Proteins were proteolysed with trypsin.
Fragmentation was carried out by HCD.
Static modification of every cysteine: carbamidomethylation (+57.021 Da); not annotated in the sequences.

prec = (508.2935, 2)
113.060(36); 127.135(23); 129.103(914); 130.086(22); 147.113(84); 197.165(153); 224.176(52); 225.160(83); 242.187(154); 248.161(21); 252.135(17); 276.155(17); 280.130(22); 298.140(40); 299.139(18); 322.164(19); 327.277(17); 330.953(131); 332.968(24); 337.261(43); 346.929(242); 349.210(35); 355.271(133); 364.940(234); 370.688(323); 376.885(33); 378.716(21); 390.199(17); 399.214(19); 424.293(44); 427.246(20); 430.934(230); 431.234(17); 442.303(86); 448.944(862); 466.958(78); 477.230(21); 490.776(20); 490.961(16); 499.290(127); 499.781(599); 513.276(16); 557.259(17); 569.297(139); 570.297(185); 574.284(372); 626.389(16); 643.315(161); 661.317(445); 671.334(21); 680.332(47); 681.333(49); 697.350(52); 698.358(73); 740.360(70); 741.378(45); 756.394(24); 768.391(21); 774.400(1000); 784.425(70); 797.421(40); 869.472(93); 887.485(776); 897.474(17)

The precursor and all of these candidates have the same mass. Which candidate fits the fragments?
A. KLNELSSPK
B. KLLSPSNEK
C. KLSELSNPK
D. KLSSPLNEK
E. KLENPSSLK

Best fit: B
The number of matched b and y ions is 5 for A, 13 for B, 5 for C, 8 for D and 6 for E.

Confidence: very high
Peak identities: y1-H2O (129.10); y1-NH3 (130.09); y1 (147.11); b2-H2O (224.18); b2-NH3 (225.16); b2 (242.19); y2 (276.16); a3 (327.28); b3-H2O (337.26); b3 (355.27); y3 (390.20); b4-H2O (424.29); b4 (442.30); y4 (477.23); parent-H2O^2+ (499.29); parent-NH3^2+ (499.78); y5-NH3 (557.26); y5 (574.28); b6 (626.39); y6 (661.32); y7-H2O (756.39); y7 (774.40); b8 (869.47); y8 (887.49)